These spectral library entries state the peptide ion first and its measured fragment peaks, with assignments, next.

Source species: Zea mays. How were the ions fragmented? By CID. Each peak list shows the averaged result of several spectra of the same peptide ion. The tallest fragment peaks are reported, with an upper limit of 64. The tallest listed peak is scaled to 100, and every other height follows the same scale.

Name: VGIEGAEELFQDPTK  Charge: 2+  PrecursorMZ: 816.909
345.207 23 y(3)
357.170 8 internal GIEG
399.217 26 b(4)
428.200 11
456.238 8 b(5)
460.232 22 y(4)
499.278 12 a(6)
527.275 22 b(6)
530.257 12
581.270 29
588.289 23 y(5)
628.318 9 a(7)
656.315 17 b(7)
682.311 16 y(12)++
735.355 54 y(6)
738.852 16 y(13)++
739.355 17 y(13)++ isotope
767.362 16 y(14)++
785.357 21 b(8)
807.888 14 precursor-H2O++
808.398 18 precursor-H2O++ isotope
848.441 31 y(7)
862.397 72
898.442 15 b(9)
977.481 29 y(8)
991.440 23
1025.588 100
1106.521 27 y(9)
1173.559 7 b(11)
1177.559 14 y(10)
1219.552 11
1234.579 34 y(11)
1363.618 16 y(12)
Chance of being right: 99%

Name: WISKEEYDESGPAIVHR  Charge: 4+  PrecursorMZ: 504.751
199.070 14
272.169 14 a(2)
274.180 33
275.121 11
312.169 37 y(2)
346.714 10 y(6)++
375.215 12 y(7)++
390.121 11
411.240 81 y(3)
413.244 18
443.202 12
446.212 11
448.200 16
470.307 15
487.697 11
499.274 11
524.321 83 y(4)
526.330 11
531.282 17
532.259 11 y(10)-NH3++
540.259 12
541.773 17
562.242 10
565.273 10
575.285 12
587.286 10
595.360 100 y(5)
599.784 18
609.289 17
616.749 11
618.291 12
627.303 14 b(5)-NH3
637.282 15
645.261 21
657.365 12
662.317 57
666.277 14
685.385 18
692.409 39 y(6)
694.291 16
694.334 27
723.351 10
749.430 22 y(7)
750.436 31
751.428 15
752.297 19
756.349 12 b(6)-NH3
774.366 15
774.380 12
780.356 18
793.353 23
836.460 19 y(8)
837.465 37
858.896 13 y(15)++
865.369 18
880.382 13
882.351 14
898.497 17
937.409 25
943.460 14
951.346 11
968.379 10
1025.386 21
1079.516 13
Chance of being right: 99%

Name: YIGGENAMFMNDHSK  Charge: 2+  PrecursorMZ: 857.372
249.154 59 a(2)
277.143 13 b(2)
362.166 19
368.108 24
371.195 31 y(3)
408.146 35
439.688 21 y(7)++
467.189 14
472.198 16
486.227 20 y(4)
487.226 30
520.242 23 b(5)
525.236 14
576.272 16
583.254 32 y(5)-NH3
583.326 14
591.358 74
600.251 20 y(5)
603.227 27
634.271 50 b(6)
636.267 19
660.839 24
672.235 16
679.824 28
688.280 49 b(7)-NH3
691.287 18
705.313 28 b(7)
711.279 39
713.290 15 y(6)-H2O
719.295 62 y(13)++
719.782 86
724.266 15
731.304 28 y(6)
732.292 16 b(13)-NH3++
744.239 14
760.366 16
761.329 21
772.890 14
775.822 17 y(14)++
777.828 17
781.801 16
784.309 14 b(14)++
793.810 26
803.333 14
805.808 23
828.397 17
836.367 14 b(8)
837.033 21
843.353 16
846.448 18
848.859 25 precursor-NH3++
848.920 15
849.353 43 precursor-NH3++ isotope
878.371 100 y(7)
889.500 23
939.543 18
963.511 16
993.396 18
1009.410 46 y(8)
1073.200 28
1080.439 22 y(9)
1323.527 24 y(11)
1437.577 44 y(13)
1439.565 22
Chance of being right: 99%